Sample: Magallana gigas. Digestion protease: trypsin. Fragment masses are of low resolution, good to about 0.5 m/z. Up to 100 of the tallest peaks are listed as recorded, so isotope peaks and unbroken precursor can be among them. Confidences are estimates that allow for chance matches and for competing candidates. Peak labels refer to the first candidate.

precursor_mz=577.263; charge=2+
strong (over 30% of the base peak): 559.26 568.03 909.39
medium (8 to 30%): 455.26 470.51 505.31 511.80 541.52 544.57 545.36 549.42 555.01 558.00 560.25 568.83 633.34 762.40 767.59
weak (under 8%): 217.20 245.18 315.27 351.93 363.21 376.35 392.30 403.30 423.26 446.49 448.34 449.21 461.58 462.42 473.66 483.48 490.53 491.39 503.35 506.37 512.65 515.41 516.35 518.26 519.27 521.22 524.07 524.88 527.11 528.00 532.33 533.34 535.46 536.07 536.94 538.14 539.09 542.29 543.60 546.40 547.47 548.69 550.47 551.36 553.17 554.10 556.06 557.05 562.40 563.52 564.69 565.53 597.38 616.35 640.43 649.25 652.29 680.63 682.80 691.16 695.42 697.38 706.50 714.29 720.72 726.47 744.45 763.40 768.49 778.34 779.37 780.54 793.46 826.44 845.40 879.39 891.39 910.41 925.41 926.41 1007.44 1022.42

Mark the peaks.
- y3 +TQK, 376.35
- y4 +E, 505.31
- y5 +Q, 633.34
- y6 +E, 762.40
- y7 +M[+15.9949], 909.39
- y7²⁺, 455.26
- y8 +L, 1022.42
- y8²⁺, 511.80
- b2 +ML, 245.18
- b3 +M[+15.9949], 392.30
- b4 +E, 521.22
- b5 +Q, 649.25
- b6 +E, 778.34
- b7 +T, 879.39
- b8 +Q, 1007.44
- y7-H2O, 891.39
- a2, 217.20
- precursor-H2O²⁺, 568.03
- y6 isotope, 763.40
- b6 isotope, 779.37
- y7 isotope, 910.41

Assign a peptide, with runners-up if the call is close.
MLM[+15.9949]EQETQK
Estimated probability: 0.99

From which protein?
Serine/threonine-protein kinase 10 (CGI_10009786, K1PC81), residues 1216 to 1224; it is shared, with other genes numbering 8.